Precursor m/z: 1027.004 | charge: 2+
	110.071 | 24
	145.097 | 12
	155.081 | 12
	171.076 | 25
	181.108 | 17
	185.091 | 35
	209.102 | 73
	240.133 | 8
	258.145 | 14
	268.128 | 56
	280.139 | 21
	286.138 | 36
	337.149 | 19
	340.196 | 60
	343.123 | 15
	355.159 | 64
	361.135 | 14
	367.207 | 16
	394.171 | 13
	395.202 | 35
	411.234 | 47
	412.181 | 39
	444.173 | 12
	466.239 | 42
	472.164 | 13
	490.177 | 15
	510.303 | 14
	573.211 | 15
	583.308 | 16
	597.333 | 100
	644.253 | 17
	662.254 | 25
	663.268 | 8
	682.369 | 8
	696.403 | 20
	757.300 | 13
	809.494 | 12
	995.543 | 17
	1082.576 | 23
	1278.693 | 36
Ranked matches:
  (ac)-AATSGTDEPVSGELVSVAHAL - firm
Modifications: acetylation on the N-terminus
Bonds covered: 11 of 20
Residues whose order the peaks leave open: A1-A2, S4-E8, P9-V10, G12-E13, H19-L21
Fragment annotation:
  340.20 y3
  411.23 y4
  510.30 y5
  597.33 y6
  696.40 y7
  809.49 y8
  995.54 y10
  1082.58 y11
  1278.69 y13
  185.09 b2
  286.14 b3
  268.13 b3-H2O
  355.16 b4-H2O
  412.18 b5-H2O
  757.30 b8-H2O
  258.15 a3
  181.11 internal-AH-CO
  209.10 internal-AH
  280.14 internal-AHA
  361.14 internal-SGTD
  395.20 internal-SVAH
  583.31 internal-PVSGEL
  110.07 imm H

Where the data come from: Species: Homo sapiens. How were the ions fragmented? By HCD.